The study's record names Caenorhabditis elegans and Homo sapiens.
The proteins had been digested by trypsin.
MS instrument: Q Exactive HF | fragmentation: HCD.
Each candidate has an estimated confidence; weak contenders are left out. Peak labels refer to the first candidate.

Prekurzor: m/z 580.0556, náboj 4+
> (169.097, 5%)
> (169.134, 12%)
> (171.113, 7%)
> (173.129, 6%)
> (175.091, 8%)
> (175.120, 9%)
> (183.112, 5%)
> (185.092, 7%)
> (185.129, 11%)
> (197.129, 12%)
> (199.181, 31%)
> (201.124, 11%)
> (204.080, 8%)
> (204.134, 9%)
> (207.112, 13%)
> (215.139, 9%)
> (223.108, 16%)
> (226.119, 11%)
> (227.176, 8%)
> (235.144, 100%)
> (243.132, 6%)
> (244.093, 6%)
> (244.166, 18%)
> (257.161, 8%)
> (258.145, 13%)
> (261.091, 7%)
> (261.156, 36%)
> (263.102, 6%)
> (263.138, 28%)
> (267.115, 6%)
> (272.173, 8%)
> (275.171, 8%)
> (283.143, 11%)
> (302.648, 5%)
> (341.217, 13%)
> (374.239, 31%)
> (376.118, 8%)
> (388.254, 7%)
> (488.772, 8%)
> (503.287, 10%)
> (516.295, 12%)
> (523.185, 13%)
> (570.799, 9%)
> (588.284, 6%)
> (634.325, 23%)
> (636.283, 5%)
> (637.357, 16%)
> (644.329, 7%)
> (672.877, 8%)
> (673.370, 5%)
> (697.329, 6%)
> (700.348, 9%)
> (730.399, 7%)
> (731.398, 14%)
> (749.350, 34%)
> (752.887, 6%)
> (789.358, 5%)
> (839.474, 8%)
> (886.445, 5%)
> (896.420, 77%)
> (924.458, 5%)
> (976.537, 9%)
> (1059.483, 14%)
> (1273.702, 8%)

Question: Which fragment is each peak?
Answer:
* 275.171 = y(2) +QK
* 388.254 = y(3) +I
* 839.474 = y(7)
* 976.537 = y(8) +H
* 488.772 = y(8) 2+
* 1273.702 = y(11) +PSI
* 637.357 = y(11) 2+
* 672.877 = y(12) 2+ +A
* 752.887 = y(13) 2+ +C[+57.0215]
* 924.458 = y(16) 2+ +DDL
* 227.176 = b(2) +LI
* 700.348 = b(7)
* 257.161 = y(2)-H2O
* 258.145 = y(2)-NH3
* 199.181 = a(2)

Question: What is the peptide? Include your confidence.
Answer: LIGSVDDLC[+57.0215]APSIHSNLHIQK
Conf.: very strong

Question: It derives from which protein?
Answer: BAAT/acyl-CoA thioester hydrolase protein (C31H5.6, B3WFZ3, Caenorhabditis elegans), residues 316 to 336.

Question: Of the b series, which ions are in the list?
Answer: b2 and b7.

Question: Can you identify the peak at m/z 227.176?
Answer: Ion b(2) is the peak at m/z 227.176: the first 2 residues (LI), charge 1+.